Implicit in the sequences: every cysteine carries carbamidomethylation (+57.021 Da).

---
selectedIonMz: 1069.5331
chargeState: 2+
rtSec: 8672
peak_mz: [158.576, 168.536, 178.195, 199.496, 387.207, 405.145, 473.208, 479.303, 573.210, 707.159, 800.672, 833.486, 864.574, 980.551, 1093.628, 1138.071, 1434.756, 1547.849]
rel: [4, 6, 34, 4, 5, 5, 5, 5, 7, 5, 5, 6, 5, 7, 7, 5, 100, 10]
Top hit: MGESWIPEDLFTFSPILR [0.90]
Formula: C100H148N22O28S
Theoretical neutral mass: 2137.0554 Da
Bond coverage: 6 of 17
From protein: Heme A synthase COX15 (COX15, Q7KZN9)
Residues: 296-313
Organism: Homo sapiens
Peak identities: 405.145 -> b4, 573.210 -> b5-H2O, 833.486 -> y7, 980.551 -> y8, 1093.628 -> y9, 1434.756 -> y12, 1547.849 -> y13

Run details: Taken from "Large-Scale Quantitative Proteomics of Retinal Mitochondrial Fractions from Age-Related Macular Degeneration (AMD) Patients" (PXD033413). This one is from Homo sapiens. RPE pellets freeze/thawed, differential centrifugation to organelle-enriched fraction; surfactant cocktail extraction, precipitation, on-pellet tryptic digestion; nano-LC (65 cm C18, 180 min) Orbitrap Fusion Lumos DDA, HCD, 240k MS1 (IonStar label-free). Recorded for this sample: material: retinal pigment epithelium, organelle-enriched fraction; clinical group: no AMD (Minnesota Grading System stage 1). Digestion was done with trypsin. Source instrument: Orbitrap Fusion Lumos.